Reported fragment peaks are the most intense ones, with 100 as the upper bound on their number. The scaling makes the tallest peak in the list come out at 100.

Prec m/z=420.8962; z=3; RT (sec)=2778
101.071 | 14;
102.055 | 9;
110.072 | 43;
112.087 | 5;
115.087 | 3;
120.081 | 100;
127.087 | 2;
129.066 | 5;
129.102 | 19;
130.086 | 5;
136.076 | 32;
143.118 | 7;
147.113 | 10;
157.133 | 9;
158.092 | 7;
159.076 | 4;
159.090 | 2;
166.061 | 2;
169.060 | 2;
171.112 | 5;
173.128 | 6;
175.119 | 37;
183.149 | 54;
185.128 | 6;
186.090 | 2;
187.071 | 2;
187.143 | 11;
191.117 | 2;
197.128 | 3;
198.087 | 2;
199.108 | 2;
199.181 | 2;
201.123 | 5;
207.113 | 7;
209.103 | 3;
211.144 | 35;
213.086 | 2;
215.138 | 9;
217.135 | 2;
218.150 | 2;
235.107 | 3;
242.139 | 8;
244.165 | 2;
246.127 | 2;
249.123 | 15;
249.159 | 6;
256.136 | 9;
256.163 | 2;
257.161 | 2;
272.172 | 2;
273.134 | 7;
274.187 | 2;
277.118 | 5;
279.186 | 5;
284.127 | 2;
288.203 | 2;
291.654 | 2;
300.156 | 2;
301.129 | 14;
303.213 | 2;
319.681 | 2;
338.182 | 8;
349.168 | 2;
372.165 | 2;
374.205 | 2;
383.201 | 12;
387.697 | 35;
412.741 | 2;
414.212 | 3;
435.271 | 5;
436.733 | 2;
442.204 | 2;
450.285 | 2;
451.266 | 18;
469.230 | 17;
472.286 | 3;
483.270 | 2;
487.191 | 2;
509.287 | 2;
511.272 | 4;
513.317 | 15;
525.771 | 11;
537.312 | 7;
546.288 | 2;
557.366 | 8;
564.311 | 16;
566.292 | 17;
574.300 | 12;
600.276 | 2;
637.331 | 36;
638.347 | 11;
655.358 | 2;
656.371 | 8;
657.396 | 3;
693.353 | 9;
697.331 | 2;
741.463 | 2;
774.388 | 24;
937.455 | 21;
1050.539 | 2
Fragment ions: y1+ +R (175.119), y2+ +Y (338.182), y3+ +L (451.266), y4+ +D (566.292), y5+ +A (637.331), y6+ +H (774.388), y6++ (387.697), y7+ +Y (937.455), y7++ (469.230), y8+ +L (1050.539), y8++ (525.771), y9++ +P (574.300), y9+++ (383.201), b2+ +IP (211.144), y1-NH3+ (158.092), a2+ (183.149), internal AD-CO (159.076), internal AD (187.071), internal HA (209.103), internal YH-CO (273.134), internal ADL (300.156), internal YH (301.129), internal YHA (372.165), internal PLY (374.205), internal LYH (414.212), internal YHAD (487.191), internal PLYHAD (697.331), immonium H (110.072), immonium R-NH3 (112.087), immonium Y (136.076)
Putative IDs:
  IPLYHADLYR, firm, 99%
Modified residues: none; Molecular formula: C60H89N15O15; Backbone bonds with an ion: 9 of 9; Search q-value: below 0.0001; Source protein: tRNA threonylcarbamoyladenosine biosynthesis protein TsaE (MXAN_4348, Q1D4A2); Organism: Myxococcus xanthus; Neutral mass: 1259.667 Da; Order not fixed by the main ion series: none

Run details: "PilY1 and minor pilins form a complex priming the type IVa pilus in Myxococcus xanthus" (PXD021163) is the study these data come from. Sample source (organism): Myxococcus xanthus DK 1622. Digestion was done with trypsin. Run on Q Exactive.